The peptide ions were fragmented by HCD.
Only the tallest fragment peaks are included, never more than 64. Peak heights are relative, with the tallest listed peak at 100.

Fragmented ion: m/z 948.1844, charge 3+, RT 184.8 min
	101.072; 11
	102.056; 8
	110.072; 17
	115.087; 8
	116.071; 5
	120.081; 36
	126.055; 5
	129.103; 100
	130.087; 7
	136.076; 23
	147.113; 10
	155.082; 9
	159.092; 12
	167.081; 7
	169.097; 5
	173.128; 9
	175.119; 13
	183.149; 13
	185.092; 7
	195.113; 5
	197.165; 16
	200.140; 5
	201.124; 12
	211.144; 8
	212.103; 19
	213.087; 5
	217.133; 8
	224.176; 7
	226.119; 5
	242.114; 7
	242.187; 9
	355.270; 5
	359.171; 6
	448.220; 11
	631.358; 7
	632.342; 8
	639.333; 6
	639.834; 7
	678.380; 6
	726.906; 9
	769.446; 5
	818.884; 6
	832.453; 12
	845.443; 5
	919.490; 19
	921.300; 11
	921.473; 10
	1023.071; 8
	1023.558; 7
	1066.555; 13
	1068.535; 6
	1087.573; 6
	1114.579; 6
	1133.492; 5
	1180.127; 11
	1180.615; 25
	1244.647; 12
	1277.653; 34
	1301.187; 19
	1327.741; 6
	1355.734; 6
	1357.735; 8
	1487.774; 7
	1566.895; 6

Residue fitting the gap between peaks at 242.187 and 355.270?
The step is 113.083; leucine or isoleucine (L/I) has residue mass 113.084 and matches it.

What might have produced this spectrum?
KLLEGEESRISLPLPNFSSLNLRET (0.99)

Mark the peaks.
y1-H2O (102.056), imm F (120.081), b2-H2O (224.176), b2 (242.187), b3 (355.270), internal-PNF (359.171), y5 (632.342), y11 2+ (639.333), y11 2+ isotope (639.834), b12 2+ (678.380), b13 2+ (726.906), y7 (832.453), y8 (919.490), y9 (1066.555), y21 2+ (1180.127), y10 (1180.615), y22 2+ (1244.647), y11 (1277.653), y23 2+ (1301.187), b12 (1355.734), y24 2+ (1357.735), y13 (1487.774)

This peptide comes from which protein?
Vimentin (VIM, P08670), residues 402 to 426.

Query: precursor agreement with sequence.
Theory gives m/z 948.1818; the error is then +2.7 ppm.